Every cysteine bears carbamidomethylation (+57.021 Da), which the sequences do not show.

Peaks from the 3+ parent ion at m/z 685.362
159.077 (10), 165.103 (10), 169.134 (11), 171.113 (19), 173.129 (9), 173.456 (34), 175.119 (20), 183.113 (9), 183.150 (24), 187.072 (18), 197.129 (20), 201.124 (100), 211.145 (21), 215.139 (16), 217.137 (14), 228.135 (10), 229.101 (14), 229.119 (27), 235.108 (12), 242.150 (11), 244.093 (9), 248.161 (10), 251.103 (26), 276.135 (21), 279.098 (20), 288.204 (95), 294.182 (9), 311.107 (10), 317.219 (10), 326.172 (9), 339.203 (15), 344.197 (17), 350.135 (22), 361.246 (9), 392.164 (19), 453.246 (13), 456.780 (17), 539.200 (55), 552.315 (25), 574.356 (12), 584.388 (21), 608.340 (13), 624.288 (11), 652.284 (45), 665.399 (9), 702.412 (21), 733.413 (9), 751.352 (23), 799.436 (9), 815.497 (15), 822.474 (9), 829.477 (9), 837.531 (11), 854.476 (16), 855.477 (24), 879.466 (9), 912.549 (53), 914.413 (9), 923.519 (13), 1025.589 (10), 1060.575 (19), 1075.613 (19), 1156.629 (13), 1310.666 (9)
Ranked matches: {"DIPMYM(ox)IVYPLQNVITK": "90%", "DIPM(ox)YMIVYPLQNVITK": "5%"}
Modifications: oxidation on M6 | Chemical formula: C95H152N20O26S2 | Explained intensity: 41% | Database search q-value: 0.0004 | Taxon: Fusobacterium nucleatum | Observed mass: 2053.064 Da | Order not fixed by the main ion series: D1-I2, Y5-V8, N13-V14, T16-K17
Ions assigned (best match):
201.12,a2
229.12,b2
248.16,y2
326.17,b3
339.20,int. PLQ
361.25,y3
392.16,int. PMY
453.25,int. PLQN
456.78,y8++
539.20,int. PMYM(ox)
552.32,int. PLQNV
574.36,y5
652.28,int. PMYM(ox)I
665.40,int. PLQNVI
702.41,y6
751.35,int. PMYM(ox)IV
799.44,y13++
815.50,y7
912.55,y8
1075.61,y9

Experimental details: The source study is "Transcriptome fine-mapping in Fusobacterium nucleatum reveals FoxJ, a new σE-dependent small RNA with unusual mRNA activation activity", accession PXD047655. The analysed material came from Fusobacterium nucleatum subsp. nucleatum ATCC 23726. Experimental condition: strain: ATCC 23726; material: cells; genome: NZ_CP028109.1. The protein sample was treated with trypsin for digestion. Data were collected with HCD fragmentation on Orbitrap Fusion.